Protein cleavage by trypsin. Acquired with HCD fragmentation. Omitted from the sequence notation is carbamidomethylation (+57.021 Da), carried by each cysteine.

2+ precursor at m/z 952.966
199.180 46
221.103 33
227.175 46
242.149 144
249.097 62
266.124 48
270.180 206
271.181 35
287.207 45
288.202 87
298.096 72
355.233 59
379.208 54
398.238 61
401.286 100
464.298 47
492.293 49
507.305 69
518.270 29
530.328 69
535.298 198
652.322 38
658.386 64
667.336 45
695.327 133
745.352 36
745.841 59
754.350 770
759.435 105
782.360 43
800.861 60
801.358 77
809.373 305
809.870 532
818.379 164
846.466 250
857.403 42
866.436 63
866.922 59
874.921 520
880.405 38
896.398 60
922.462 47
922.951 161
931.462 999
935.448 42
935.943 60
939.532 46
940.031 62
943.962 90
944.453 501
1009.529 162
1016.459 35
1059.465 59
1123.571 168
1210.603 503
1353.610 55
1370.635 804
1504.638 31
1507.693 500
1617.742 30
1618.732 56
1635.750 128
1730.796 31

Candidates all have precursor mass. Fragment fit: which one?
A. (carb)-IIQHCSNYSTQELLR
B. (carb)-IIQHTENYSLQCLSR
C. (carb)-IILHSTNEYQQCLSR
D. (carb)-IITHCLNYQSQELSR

Answer A: (carb)-IIQHCSNYSTQELLR. b and y ions with a match: 25 for A, 10 for B, 5 for C and 5 for D.

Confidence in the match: 0.99
Fragment annotation: 288.202 [y2] | 401.286 [y3] | 530.328 [y4] | 658.386 [y5] | 759.435 [y6] | 846.466 [y7] | 1009.529 [y8] | 1123.571 [y9] | 1210.603 [y10] | 1370.635 [y11] | 1507.693 [y12] | 754.350 [y12²⁺] | 1635.750 [y13] | 818.379 [y13²⁺] | 874.921 [y14²⁺] | 270.180 [b2] | 398.238 [b3] | 535.298 [b4] | 695.327 [b5] | 782.360 [b6] | 896.398 [b7] | 1059.465 [b8] | 1504.638 [b12] | 1617.742 [b13] | 809.373 [b13²⁺] | 1353.610 [y11-NH3] | 745.352 [y12-H2O²⁺] | 745.841 [y12-NH3²⁺] | 1618.732 [y13-NH3] | 809.870 [y13-NH3²⁺] | 518.270 [b4-NH3] | 800.861 [b13-NH3²⁺] | 857.403 [b14-NH3²⁺] | 507.305 [a4] | 667.336 [a5] | 943.962 [prec-H2O²⁺] | 944.453 [prec-NH3²⁺] | 199.180 [int LL-CO] | 227.175 [int LL] | 242.149 [int IQ] | 266.124 [int QH] | 298.096 [int HC] | 379.208 [int IQH] | 801.358 [b13-NH3²⁺ isotope]